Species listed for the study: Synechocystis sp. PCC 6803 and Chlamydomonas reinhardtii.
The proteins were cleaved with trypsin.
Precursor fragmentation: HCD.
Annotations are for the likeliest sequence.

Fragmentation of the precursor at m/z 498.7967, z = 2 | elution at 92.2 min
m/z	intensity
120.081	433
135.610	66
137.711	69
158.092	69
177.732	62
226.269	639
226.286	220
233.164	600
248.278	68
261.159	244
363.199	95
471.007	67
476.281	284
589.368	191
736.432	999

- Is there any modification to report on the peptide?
  No modifications to list.

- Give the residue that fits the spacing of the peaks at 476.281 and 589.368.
  Subtraction gives 113.087, which matches the residue mass of leucine or isoleucine (L/I) (113.084).

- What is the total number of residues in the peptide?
  The peptide is 8 residues long.

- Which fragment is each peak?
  [(120.081, "imm(F)"), (158.092, "y(1)-NH3"), (233.164, "a(2)"), (261.159, "b(2)"), (363.199, "y(3)"), (476.281, "y(4)"), (589.368, "y(5)"), (736.432, "y(6)")]

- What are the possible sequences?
  FIFLLSTR
Probability correct: 99%

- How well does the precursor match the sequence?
  Calc. m/z 498.7975, error -1.6 ppm.